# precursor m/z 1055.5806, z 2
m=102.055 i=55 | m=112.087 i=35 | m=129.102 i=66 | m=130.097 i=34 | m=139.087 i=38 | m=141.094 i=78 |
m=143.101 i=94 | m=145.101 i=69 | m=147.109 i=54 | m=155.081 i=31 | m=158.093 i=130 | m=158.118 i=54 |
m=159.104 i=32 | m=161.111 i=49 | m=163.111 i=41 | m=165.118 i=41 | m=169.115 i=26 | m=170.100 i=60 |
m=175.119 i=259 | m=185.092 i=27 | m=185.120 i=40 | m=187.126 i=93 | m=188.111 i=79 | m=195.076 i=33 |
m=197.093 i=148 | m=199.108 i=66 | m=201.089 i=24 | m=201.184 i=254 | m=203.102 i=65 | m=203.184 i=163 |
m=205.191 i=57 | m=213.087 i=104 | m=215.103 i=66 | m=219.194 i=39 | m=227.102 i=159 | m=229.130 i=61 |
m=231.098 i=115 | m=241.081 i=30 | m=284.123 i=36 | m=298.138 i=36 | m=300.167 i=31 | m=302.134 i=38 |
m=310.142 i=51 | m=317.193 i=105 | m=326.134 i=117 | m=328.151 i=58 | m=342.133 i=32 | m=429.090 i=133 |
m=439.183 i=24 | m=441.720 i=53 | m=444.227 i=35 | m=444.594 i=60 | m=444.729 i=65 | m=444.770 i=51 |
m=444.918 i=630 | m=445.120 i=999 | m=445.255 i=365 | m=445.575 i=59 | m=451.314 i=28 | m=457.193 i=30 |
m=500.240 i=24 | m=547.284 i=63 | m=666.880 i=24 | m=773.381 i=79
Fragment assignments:
175.119  y1 +R
317.193  y3 +AA
547.284  y5 +TE
773.381  y7 +PE
215.103  b2 +(+42.01)-AT
158.093  y1-NH3
229.130  y2-NH3
300.167  y3-NH3
197.093  b2-H2O
326.134  b3-H2O
102.055  E immonium
112.087  R-NH3 immonium
Candidates, best first: {"(+42.01)-ATEEK(+304.21)K(+304.21)PETEAAR": "90%"}
Modified residues: acetylation on the N-terminus, an iTRAQ 8-plex tag on K5 and an iTRAQ 8-plex tag on K6
Calculated mass: 2109.1527 Da
Backbone bonds with an ion: 5 of 12
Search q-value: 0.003
Protein: WD repeat-containing protein 5 (Wdr5, Q498M4)
Precursor neutral mass: 2109.147 Da
Residues whose order the peaks leave open: A1-T2, E3-K6, P7-E8, T9-E10

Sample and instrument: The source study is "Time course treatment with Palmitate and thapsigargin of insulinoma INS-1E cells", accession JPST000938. This one is from Rattus rattus. Recorded for this sample: material: INS-1E insulinoma cells; strain: INS-1E. Proteolysis: trypsin. For these measurements the instrument was LTQ Orbitrap Velos and fragmentation was done by HCD.